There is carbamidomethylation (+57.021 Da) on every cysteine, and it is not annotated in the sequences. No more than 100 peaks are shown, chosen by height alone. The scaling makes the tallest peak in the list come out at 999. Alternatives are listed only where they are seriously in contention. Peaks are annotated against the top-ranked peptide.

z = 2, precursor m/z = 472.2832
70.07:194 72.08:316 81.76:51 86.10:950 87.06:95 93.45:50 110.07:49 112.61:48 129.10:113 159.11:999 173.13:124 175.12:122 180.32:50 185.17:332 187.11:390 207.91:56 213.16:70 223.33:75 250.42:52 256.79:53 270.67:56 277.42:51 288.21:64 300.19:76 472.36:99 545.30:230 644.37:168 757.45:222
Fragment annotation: {"175.12": "y(1) +R", "288.21": "y(2) +L", "545.30": "y(4) +QE", "644.37": "y(5) +V", "757.45": "y(6) +L", "187.11": "b(2) +SV", "300.19": "b(3) +L", "159.11": "a(2)", "185.17": "int. VL-CO", "213.16": "int. VL", "72.08": "immonium V", "86.10": "immonium L/I"}
Possible peptides: {"SVLVQELR": "almost certain, 99%"}
Modifications: none; Formula: C41H74N12O13; Calculated monoisotopic mass: 942.5498 Da; Share of listed intensity explained: 76%; Organism: Sordaria macrospora; Observed mass: 942.552 Da; Order not fixed by the main ion series: S1-V2, Q5-E6

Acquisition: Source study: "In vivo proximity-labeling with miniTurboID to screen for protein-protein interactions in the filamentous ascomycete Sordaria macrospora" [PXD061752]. Sample species: Sordaria macrospora. Sample conditions: material: mycelium, biotin affinity-enriched proteins; medium: Biomalt maize medium. The peptides result from digestion with trypsin. MS instrument: Q Exactive HF. Where isotope peaks gave a fragment's charge, it was converted to its singly charged m/z.